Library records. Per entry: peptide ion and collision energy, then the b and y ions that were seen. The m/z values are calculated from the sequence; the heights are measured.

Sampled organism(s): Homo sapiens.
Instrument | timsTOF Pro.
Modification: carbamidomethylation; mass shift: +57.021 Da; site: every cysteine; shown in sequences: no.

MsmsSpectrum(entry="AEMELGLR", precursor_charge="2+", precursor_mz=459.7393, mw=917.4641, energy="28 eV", m_z=[345.224,458.309,587.351,718.392,847.434], ab=[25,39,92,100,19], annotation=["y(3)+","y(4)+","y(5)+","y(6)+","y(7)+"])

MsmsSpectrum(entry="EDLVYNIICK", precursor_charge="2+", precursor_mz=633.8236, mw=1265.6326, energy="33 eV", m_z=[307.143,358.161,420.228,533.312,647.354,810.418,847.420,909.486], ab=[89,100,54,58,67,78,81,91], annotation=["y(2)+","b(3)+","y(3)+","y(4)+","y(5)+","y(6)+","b(7)+","y(7)+"])

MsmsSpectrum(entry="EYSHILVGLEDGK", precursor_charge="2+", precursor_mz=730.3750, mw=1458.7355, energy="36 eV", m_z=[448.204,517.204,630.288,717.378,943.546,1141.589], ab=[73,79,100,72,72,11], annotation=["y(4)+","b(4)+","b(5)+","y(7)+","y(9)+","b(10)+"])